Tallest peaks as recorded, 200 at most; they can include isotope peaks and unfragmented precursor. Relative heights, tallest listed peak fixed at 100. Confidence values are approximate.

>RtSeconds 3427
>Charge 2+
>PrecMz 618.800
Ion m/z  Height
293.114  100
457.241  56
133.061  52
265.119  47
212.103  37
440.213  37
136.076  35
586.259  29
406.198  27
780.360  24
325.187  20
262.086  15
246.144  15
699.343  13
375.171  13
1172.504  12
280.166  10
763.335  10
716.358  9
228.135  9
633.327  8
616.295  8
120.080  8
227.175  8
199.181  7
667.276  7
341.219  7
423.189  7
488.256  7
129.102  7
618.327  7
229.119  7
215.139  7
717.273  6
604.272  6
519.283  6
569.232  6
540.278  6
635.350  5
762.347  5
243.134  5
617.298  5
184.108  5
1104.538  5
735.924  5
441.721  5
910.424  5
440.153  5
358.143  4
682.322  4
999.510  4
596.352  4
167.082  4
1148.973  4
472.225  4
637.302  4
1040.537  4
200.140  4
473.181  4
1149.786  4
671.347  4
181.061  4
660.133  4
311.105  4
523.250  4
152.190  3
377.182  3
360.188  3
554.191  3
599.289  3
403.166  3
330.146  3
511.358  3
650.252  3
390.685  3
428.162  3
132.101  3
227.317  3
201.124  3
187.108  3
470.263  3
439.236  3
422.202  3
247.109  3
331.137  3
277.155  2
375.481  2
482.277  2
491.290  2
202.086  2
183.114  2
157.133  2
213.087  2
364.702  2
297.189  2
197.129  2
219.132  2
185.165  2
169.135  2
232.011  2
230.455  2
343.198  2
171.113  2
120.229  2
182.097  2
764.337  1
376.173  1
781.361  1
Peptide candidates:
1) YEILNM[+15.9949]PNLN (confident, 99%)
PTMs: oxidation on M6
Molecular formula: C54H85N13O18S
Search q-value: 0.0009
Neutral mass: 1235.585 Da
Order taken from the database: Y1-E2
Explained peaks: 133.061 y1 | 246.144 y2 | 360.188 y3 | 457.241 y4 | 604.272 y5 | 293.114 b2 | 406.198 b3 | 519.283 b4 | 633.327 b5 | 780.360 b6 | 1104.538 b9 | 228.135 y2-H2O | 229.119 y2-NH3 | 440.213 y4-NH3 | 540.278 y5-CH4SO | 616.295 b5-NH3 | 716.358 b6-CH4SO | 762.347 b6-H2O | 763.335 b6-NH3 | 1040.537 b9-CH4SO | 265.119 a2 | 491.290 a4 | 184.108 PN-CO internal | 199.181 IL-CO internal | 212.103 PN internal | 215.139 EI-CO internal | 227.175 IL internal | 243.134 EI internal | 262.086 NM[+15.9949] internal | 325.187 PNL internal | 341.219 ILN internal | 375.171 LNM[+15.9949] internal | 470.263 EILN internal | 472.225 LNM[+15.9949]P internal | 473.181 NM[+15.9949]PN internal | 488.256 ILNM[+15.9949] internal | 136.076 imm(Y) | 376.173 LNM[+15.9949] internal isotope | 617.298 b5-NH3 isotope | 764.337 b6-NH3 isotope | 781.361 b6 isotope

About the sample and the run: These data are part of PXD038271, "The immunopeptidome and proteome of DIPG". Origin (species): Homo sapiens. The sample: strain: SU-DIPG35; material: cultured cells; health: diffuse intrinsic pontine glioma; medium: tumor stem medium; extract: HLA-A2 peptide pull-down (BB7.2); method: Q Exactive Plus, nanoLC-MS/MS DDA. The peptides under study were measured in the absence of a protease digestion step.